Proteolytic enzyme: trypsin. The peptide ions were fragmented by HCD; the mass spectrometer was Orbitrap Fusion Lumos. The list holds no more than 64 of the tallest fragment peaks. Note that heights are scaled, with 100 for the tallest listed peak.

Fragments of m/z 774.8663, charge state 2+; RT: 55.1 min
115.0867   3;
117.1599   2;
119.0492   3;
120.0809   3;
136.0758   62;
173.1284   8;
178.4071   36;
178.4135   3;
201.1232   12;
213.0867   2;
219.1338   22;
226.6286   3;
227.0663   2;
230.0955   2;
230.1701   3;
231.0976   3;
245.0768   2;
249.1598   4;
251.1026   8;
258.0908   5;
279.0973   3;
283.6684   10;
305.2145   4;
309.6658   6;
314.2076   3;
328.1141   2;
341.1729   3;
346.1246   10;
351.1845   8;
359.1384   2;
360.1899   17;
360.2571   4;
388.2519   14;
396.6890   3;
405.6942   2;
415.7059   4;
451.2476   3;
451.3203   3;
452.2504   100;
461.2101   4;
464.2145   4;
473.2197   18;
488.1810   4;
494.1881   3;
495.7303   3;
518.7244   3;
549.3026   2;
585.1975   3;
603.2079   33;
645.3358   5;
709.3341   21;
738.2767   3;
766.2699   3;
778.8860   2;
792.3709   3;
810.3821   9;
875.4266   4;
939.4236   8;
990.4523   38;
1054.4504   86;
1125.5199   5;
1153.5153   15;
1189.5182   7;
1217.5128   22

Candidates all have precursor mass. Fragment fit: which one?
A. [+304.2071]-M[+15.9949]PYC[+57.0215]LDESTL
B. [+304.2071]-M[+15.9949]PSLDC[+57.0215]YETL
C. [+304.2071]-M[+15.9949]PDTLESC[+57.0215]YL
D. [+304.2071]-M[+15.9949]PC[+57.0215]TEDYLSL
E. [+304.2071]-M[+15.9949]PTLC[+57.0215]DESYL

The answer is D. Matched b and y ions stand at 2 for A, 2 for B, 2 for C, 8 for D and 2 for E.

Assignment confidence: 0.99
Peak labels: 219.1338 -> y2 | 452.2504 -> b1 | 549.3026 -> b2 | 709.3341 -> b3 | 810.3821 -> b4 | 939.4236 -> b5 | 1054.4504 -> b6 | 1217.5128 -> b7 | 201.1232 -> y2-H2O | 314.2076 -> y3-H2O | 645.3358 -> b3-CH4SO | 792.3709 -> b4-H2O | 875.4266 -> b5-CH4SO | 990.4523 -> b6-CH4SO | 1153.5153 -> b7-CH4SO | 1189.5182 -> a7 | 213.0867 -> internal-TE-H2O | 227.0663 -> internal-ED-H2O | 230.0955 -> internal-PC[+57.0215]-CO | 231.0976 -> internal-TE | 245.0768 -> internal-ED | 251.1026 -> internal-DY-CO | 258.0908 -> internal-PC[+57.0215] | 279.0973 -> internal-DY | 328.1141 -> internal-TED-H2O | 346.1246 -> internal-TED | 359.1384 -> internal-PC[+57.0215]T | 488.1810 -> internal-PC[+57.0215]TE | 603.2079 -> internal-PC[+57.0215]TED | 766.2699 -> internal-PC[+57.0215]TEDY | 136.0758 -> immonium Y | 305.2145 -> intact tag